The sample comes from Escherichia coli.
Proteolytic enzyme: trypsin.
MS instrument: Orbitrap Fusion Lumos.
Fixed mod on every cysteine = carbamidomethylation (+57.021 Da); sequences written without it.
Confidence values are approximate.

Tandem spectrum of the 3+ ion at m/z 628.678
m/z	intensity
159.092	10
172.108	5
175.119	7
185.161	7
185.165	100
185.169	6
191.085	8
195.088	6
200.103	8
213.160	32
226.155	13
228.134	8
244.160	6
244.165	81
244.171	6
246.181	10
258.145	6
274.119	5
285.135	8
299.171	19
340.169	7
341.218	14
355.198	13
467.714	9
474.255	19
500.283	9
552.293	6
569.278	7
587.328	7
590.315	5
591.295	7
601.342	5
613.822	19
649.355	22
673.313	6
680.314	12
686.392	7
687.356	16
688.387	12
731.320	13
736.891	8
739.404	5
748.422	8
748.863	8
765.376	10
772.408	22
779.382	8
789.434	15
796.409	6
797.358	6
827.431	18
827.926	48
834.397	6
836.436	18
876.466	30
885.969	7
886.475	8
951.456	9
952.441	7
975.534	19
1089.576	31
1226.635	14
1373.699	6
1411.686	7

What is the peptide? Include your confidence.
{"LVQAVFHNVSTTITEPK": "99%"}

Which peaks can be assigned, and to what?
[(172.11, "internal QA-CO"), (185.17, "a2+"), (200.10, "internal QA"), (213.16, "b2+"), (226.16, "y2-H2O+"), (228.13, "internal VQ"), (244.17, "y2+"), (285.14, "internal FH"), (299.17, "internal VQA"), (341.22, "b3+"), (355.20, "y3-H2O+"), (474.26, "y4+"), (590.32, "b11-NH3++"), (613.82, "y11++"), (687.36, "y12++"), (688.39, "y6+"), (736.89, "y13++"), (772.41, "y14++"), (789.43, "y7+"), (827.43, "y15-H2O++"), (827.93, "y15-NH3++"), (836.44, "y15++"), (876.47, "y8+"), (885.97, "y16++"), (886.48, "y16++ M+1"), (975.53, "y9+"), (1089.58, "y10+"), (1226.64, "y11+"), (1373.70, "y12+")]

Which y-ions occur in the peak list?
y2, y4, y6, y7, y8, y9, y10, y11, y12, y13, y14, y15 and y16.

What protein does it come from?
Type I restriction enzyme EcoKI methylase subunit (hsdM, P08957), residues 85 to 101.

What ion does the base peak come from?
The ion a2+ gives the peak at m/z 185.165; it corresponds to the first 2 residues (LV), charge 1+, minus CO.

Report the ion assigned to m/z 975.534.
Peak at m/z 975.534, assigned y9+: the last 9 residues (VSTTITEPK), charge 1+.